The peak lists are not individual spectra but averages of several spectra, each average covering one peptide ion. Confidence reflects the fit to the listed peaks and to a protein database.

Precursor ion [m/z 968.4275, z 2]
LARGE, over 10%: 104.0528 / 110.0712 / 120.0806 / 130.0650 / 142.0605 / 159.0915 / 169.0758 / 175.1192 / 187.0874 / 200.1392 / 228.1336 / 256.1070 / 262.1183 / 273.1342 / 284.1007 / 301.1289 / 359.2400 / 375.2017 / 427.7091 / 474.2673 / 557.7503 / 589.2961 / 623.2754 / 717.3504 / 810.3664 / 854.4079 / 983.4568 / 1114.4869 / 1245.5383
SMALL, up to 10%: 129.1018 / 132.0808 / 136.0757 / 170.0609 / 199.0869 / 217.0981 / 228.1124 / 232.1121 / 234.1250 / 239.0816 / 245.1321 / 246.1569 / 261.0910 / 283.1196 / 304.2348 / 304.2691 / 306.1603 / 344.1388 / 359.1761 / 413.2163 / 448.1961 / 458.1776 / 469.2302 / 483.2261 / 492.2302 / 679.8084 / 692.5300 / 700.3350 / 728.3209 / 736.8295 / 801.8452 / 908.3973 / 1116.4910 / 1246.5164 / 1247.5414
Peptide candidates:
1. NWFNLM(+15.99)MEHQDDLAR (likely)
2. NW(+15.99)FNLMMEHQDDLAR (long shot)
Protein: Succinate-semialdehyde dehydrogenase [NADP(+)] GabD (gabD, P25526)
Fragment ions, taking the likeliest candidate: immonium M (104.0528) | immonium H (110.0712) | immonium F (120.0806) | immonium W (159.0915) | y1 (175.1192) | internal NL-CO (200.1392) | internal NL (228.1336) | internal FN-CO (234.1250) | y2 (246.1569) | internal ME (261.0910) | internal FN (262.1183) | a2 (273.1342) | b2-H2O (283.1196) | b2-NH3 (284.1007) | b2 (301.1289) | y3 (359.2400) | internal FNL (375.2017) | y7 2+ (427.7091) | b3 (448.1961) | y4 (474.2673) | y8-H2O 2+ (483.2261) | y8 2+ (492.2302) | y9 2+ (557.7503) | y5 (589.2961) | y6-NH3 (700.3350) | y6 (717.3504) | y7 (854.4079) | y8 (983.4568) | y9 (1114.4869)

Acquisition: Sample organism: Escherichia coli. Fragmentation used: HCD.